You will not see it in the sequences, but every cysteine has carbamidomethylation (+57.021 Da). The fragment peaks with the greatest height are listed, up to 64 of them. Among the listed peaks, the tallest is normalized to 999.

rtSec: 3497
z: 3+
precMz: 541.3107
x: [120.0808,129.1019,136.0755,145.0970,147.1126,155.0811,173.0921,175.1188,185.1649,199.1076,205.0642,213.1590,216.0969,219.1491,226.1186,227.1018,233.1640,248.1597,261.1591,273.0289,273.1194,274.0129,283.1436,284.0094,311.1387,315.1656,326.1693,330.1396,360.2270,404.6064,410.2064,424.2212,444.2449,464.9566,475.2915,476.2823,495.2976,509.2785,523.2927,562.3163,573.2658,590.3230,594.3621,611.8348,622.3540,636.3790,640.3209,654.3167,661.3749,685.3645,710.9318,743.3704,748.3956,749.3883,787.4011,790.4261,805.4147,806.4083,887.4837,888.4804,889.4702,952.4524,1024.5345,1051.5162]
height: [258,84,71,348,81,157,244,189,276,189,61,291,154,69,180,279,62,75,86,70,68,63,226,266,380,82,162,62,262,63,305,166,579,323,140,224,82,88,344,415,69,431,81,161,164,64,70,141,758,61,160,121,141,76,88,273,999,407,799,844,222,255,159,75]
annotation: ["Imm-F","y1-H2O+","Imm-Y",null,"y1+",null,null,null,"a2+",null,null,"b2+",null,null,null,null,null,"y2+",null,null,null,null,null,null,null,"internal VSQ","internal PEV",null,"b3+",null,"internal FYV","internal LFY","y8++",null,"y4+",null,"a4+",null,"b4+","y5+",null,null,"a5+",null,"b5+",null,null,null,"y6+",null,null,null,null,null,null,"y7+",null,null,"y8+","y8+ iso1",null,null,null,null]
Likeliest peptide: VLFYVIPEVSQVTK (secure)
Modifications: none
Elemental formula: C78H124N16O21
Monoisotopic mass: 1620.9127 Da
Bond coverage: 11 of 13
Source protein: G-protein coupled receptor family C group 5 member C (GPRC5C, Q9NQ84)
Location: 292-305
Species: Homo sapiens
Residues whose order the peaks leave open: V1-L2, Q11-V12

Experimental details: The analysed material came from Homo sapiens. How were the ions fragmented? By HCD.